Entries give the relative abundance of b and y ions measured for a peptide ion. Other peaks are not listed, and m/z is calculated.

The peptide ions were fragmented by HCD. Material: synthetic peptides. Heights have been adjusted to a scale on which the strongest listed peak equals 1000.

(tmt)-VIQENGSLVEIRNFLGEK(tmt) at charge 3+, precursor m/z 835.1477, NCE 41
[
329.239:1000 (b1)
376.276:480 (y1)
442.323:480 (b2)
562.340:410 (y3)
603.364:370 (y8 2+)
570.381:280 (b3)
957.520:200 (b7)
675.424:180 (y4)
699.424:170 (b4)
936.535:130 (y6)
1031.560:110 (y16 2+)
1070.604:110 (b8)
1088.102:100 (y17 2+)
505.318:80 (y2)
813.467:80 (b5)
822.492:80 (y5)
253.163:70 (y2 2+)
870.488:60 (b6)
903.010:60 (y14 2+)
1298.715:50 (b10)
845.988:40 (y13 2+)
1169.673:40 (b9)
546.822:30 (y7 2+)
667.885:30 (y9 2+)
817.477:30 (y12 2+)
967.531:30 (y15 2+)
773.961:20 (y11 2+)
784.454:20 (b12 2+)
1064.584:20 (b17 2+)
1205.720:20 (y8)
]

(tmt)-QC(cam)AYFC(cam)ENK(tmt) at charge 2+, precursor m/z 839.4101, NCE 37
[
358.229:1000 (b1)
518.259:960 (b2)
752.360:960 (b4)
589.297:950 (b3)
376.276:570 (y1)
779.392:570 (y4)
926.460:570 (y5)
490.319:550 (y2)
899.428:430 (b5)
1320.591:420 (y8)
619.361:340 (y3)
1089.524:300 (y6)
1160.561:270 (y7)
1059.459:210 (b6)
1188.502:200 (b7)
1302.544:150 (b8)
]

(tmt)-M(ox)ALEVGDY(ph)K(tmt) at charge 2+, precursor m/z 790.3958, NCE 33
[
619.305:1000 (y2)
791.354:960 (y4)
890.422:490 (y5)
690.369:360 (b4)
377.206:340 (b1)
448.243:260 (b2)
1203.586:260 (y8)
789.438:230 (b5)
376.276:210 (y1)
561.327:210 (b3)
961.486:210 (b7)
1132.549:210 (y7)
1019.465:190 (y6)
734.332:130 (y3)
846.459:50 (b6)
]

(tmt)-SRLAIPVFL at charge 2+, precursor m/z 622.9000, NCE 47
[
434.284:1000 (b6 2+)
329.216:798 (b4 2+)
657.424:500 (b4)
385.758:383 (b5 2+)
770.509:351 (b5)
279.170:298 (y2)
473.303:266 (b2)
586.387:213 (b3)
132.102:106 (y1)
483.819:106 (b7 2+)
317.202:74 (b1)
867.561:74 (b6)
475.292:32 (y4)
966.630:32 (b7)
]

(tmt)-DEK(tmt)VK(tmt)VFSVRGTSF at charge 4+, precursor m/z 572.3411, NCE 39
[
345.197:1000 (b1)
541.002:977 (b8 3+)
166.086:860 (y1)
574.025:535 (b9 3+)
253.118:488 (y2)
648.056:488 (y13 3+)
429.946:465 (b5 3+)
511.992:442 (b7 3+)
462.969:395 (b6 3+)
474.240:279 (b2)
900.457:256 (y8)
416.252:233 (b3 2+)
753.389:233 (y7)
999.526:186 (y9)
465.787:163 (b4 2+)
605.042:163 (y12 3+)
678.896:116 (y10 2+)
728.430:116 (y11 2+)
666.357:93 (y6)
811.000:70 (b8 2+)
767.484:47 (b7 2+)
860.534:47 (b9 2+)
411.187:23 (y4)
]

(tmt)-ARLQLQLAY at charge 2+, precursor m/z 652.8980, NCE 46
[
470.301:1000 (b6 2+)
349.729:597 (b4 2+)
570.393:579 (b3)
182.081:562 (y1)
811.535:474 (b5)
939.594:438 (b6)
698.451:368 (b4)
406.271:298 (b5 2+)
457.308:211 (b2)
253.118:158 (y2)
301.207:140 (b1)
526.843:88 (b7 2+)
]

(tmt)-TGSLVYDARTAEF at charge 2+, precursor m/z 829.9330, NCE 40
[
694.352:1000 (y6)
588.355:550 (b4)
687.424:500 (b5)
475.271:380 (b3)
965.514:320 (b7)
331.218:170 (b1)
388.239:120 (b2)
850.487:100 (b6)
166.086:50 (y1)
809.379:50 (y7)
1036.551:50 (b8)
1328.648:50 (y12)
596.830:40 (b9 2+)
623.315:40 (y5)
747.393:40 (b12 2+)
972.442:40 (y8)
1071.510:40 (y9)
1184.595:20 (y10)
]

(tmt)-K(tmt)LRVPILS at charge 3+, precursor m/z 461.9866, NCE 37
[
583.413:1000 (b6 2+)
526.871:438 (b5 2+)
428.810:368 (b3 2+)
219.134:246 (y2)
106.050:211 (y1)
478.344:140 (b4 2+)
350.760:123 (b2 2+)
294.218:88 (b1 2+)
639.955:88 (b7 2+)
797.524:35 (y7)
]

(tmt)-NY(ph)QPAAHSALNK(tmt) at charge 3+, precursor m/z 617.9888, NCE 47
[
715.301:1000 (b3)
376.276:380 (y1)
490.319:340 (y2)
587.243:330 (b2)
883.391:330 (b5)
344.213:270 (b1)
761.472:250 (y5)
674.440:210 (y4)
603.403:190 (y3)
954.428:180 (b6)
812.354:90 (b4)
]

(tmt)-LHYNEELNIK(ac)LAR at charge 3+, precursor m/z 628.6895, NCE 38
[
480.313:1000 (b2)
379.213:700 (b4 2+)
529.346:650 (y4)
443.735:600 (b5 2+)
756.473:550 (y6)
508.256:520 (b6 2+)
343.254:400 (b1)
869.557:300 (y7)
642.430:270 (y5)
175.119:240 (y1)
359.240:200 (y3)
643.377:190 (b3)
240.660:170 (b2 2+)
322.192:140 (b3 2+)
998.599:140 (y8)
246.156:110 (y2)
1015.505:80 (b6)
564.798:70 (b7 2+)
1127.642:70 (y9)
886.462:60 (b5)
1241.685:60 (y10)
621.819:30 (b8 2+)
]

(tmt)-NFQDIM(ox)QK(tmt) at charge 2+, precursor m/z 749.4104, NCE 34
[
734.367:1000 (b4)
344.213:610 (b1)
376.276:420 (y1)
491.282:300 (b2)
504.334:260 (y2)
619.340:240 (b3)
847.451:210 (b5)
764.454:130 (y4)
651.370:80 (y3)
879.481:30 (y5)
994.487:30 (b6)
1007.539:30 (y6)
1122.545:20 (b7)
1154.608:20 (y7)
]

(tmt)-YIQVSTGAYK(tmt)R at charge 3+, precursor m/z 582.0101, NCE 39
[
175.119:1000 (y1)
634.376:837 (b3)
506.318:735 (b2)
676.398:653 (y10 2+)
393.234:643 (b1)
619.856:449 (y9 2+)
785.456:326 (b10 2+)
733.445:275 (b4)
1011.578:255 (y7)
555.827:184 (y8 2+)
823.499:143 (y5)
1110.647:133 (y8)
462.777:122 (y6 2+)
820.477:112 (b5)
412.253:92 (y5 2+)
1238.705:71 (y9)
924.546:61 (y6)
1049.583:61 (b8)
921.524:51 (b6)
978.546:51 (b7)
266.692:41 (y2 2+)
348.224:41 (y3 2+)
383.742:31 (y4 2+)
695.440:31 (y3)
766.477:31 (y4)
]

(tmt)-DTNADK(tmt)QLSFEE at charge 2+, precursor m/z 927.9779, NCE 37
[
746.352:1000 (b5)
616.338:690 (b7 2+)
716.396:510 (b9 2+)
672.880:450 (b8 2+)
345.197:350 (b1)
1109.604:340 (y7)
560.288:240 (b3)
854.451:240 (b11 2+)
552.308:220 (b6 2+)
789.930:210 (b10 2+)
446.245:140 (b2)
1510.759:120 (y11)
631.325:110 (b4)
1231.668:100 (b7)
1295.668:80 (y9)
1224.631:50 (y8)
]

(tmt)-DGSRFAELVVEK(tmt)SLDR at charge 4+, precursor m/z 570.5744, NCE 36
[
175.119:1000 (y1)
702.393:830 (b15 3+)
323.180:330 (b4 2+)
645.700:320 (y15 3+)
587.853:310 (y8 2+)
496.754:290 (b7 2+)
538.319:260 (y7 2+)
553.296:260 (b8 2+)
644.395:260 (y9 2+)
602.830:230 (b9 2+)
597.345:190 (b12 3+)
345.197:180 (b1)
424.264:160 (y5 2+)
626.356:160 (b13 3+)
626.693:140 (y14 3+)
708.917:130 (y10 2+)
597.682:120 (y13 3+)
744.435:90 (y11 2+)
817.969:90 (y12 2+)
488.785:80 (y6 2+)
490.262:60 (y4)
652.364:60 (b10 2+)
664.051:60 (b14 3+)
716.885:60 (b11 2+)
432.232:50 (b6 2+)
489.251:50 (b3)
290.146:30 (y2)
396.714:30 (b5 2+)
402.219:30 (b2)
403.230:20 (y3)
939.030:10 (b13 2+)
]